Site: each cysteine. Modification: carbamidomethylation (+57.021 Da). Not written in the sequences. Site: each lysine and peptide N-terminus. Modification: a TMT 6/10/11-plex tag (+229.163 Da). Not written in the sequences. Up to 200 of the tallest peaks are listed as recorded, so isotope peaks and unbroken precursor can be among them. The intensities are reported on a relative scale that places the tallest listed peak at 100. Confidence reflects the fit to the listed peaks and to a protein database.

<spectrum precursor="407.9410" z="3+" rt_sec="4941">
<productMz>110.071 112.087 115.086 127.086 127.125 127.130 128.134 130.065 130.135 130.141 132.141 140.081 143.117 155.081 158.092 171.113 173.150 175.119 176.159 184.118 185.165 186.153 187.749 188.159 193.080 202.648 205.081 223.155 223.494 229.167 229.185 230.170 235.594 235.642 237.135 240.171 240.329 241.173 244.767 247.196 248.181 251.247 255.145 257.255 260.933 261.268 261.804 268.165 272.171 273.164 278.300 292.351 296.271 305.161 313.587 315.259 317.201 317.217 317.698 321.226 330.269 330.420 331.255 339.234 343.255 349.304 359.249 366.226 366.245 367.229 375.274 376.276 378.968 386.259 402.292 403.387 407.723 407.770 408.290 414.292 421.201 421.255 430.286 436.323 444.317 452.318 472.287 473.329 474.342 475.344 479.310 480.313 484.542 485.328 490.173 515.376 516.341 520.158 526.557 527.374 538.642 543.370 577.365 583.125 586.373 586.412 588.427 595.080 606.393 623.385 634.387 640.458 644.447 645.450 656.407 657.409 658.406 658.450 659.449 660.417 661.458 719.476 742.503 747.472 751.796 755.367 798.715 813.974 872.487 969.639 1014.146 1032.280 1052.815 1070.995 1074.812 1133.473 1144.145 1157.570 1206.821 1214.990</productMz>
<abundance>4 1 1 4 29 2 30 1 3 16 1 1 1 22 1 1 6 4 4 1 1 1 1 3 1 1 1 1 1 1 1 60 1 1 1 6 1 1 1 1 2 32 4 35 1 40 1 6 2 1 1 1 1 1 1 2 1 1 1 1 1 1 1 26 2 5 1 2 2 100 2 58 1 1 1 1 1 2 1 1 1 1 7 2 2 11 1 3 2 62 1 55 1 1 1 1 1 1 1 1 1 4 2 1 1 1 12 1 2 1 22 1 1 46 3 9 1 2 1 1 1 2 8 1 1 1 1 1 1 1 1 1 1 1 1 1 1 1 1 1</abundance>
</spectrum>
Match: HIPGIVK, 0.99
PTMs: only the fixed ones
Calculated monoisotopic mass: 1220.8011 Da
Precursor error: +0.1 ppm
Explained intensity: 70%
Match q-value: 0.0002
Residues whose order the peaks leave open: none
Ions assigned: 110.071 (imm(H)), 127.086 (int(PG-CO)), 127.125 (tag reporter), 127.130 (tag reporter), 128.134 (tag reporter), 130.135 (tag reporter), 130.141 (tag reporter), 143.117 (int(GI-CO)), 155.081 (int(PG)), 171.113 (int(GI)), 184.118 (b1++), 230.170 (tag ion), 268.165 (int(IPG)), 317.698 (b4++), 339.234 (a1), 359.249 (y1-NH3), 367.229 (b1), 376.276 (y1), 452.318 (a2), 475.344 (y2), 480.313 (b2), 577.365 (b3), 588.427 (y3), 606.393 (a4), 634.387 (b4), 645.450 (y4), 719.476 (a5), 742.503 (y5), 747.472 (b5)

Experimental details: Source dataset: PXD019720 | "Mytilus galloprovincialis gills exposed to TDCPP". Sample organism: Mytilus galloprovincialis. Sample details: run type: fraction series; material: gills; mixed conditions: control, solvent control (acetone) and TDCPP 10 µg/L at 7 and 28 days; extract: high pH reversed-phase peptide fraction; fraction: fraction 7. Protease for the digest: trypsin. The measurements were made on LTQ Orbitrap Elite.